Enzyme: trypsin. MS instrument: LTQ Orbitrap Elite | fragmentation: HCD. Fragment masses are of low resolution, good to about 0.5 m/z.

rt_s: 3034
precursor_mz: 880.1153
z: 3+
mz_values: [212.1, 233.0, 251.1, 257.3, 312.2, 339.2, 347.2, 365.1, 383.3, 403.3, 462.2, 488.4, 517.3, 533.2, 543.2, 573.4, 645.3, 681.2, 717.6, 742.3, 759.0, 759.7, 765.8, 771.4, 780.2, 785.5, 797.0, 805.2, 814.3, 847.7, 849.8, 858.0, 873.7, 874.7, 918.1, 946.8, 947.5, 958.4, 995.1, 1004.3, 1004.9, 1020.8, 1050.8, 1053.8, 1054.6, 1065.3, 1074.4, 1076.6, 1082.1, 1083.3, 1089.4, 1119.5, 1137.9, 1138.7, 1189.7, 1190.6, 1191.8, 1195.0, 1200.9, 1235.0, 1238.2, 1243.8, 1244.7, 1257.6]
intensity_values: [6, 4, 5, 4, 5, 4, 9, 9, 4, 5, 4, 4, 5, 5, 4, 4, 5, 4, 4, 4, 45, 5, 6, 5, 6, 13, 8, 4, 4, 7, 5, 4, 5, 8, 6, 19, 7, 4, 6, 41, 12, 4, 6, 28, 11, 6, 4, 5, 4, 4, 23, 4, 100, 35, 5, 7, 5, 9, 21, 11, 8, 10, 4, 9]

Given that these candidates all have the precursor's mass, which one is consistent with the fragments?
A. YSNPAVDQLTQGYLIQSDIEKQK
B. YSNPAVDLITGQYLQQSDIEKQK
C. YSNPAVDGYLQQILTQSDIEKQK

C fits best. b and y ion matches: 15 for A, 16 for B and 19 for C.

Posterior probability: 0.99
Ions assigned: {"233.0": "b2-H2O+", "251.1": "b2+", "347.2": "b3-H2O+", "365.1": "b3+", "403.3": "y3+", "462.2": "b4+", "488.4": "y8++", "533.2": "b5+", "645.3": "y5+", "759.0": "y20+++", "780.2": "y13++", "797.0": "y21+++", "918.1": "y15++", "946.8": "y16++", "1004.3": "y17++", "1053.8": "y18++ or b19++", "1076.6": "y9+", "1089.4": "y19++", "1137.9": "y20++", "1189.7": "y10+", "1195.0": "y21++"}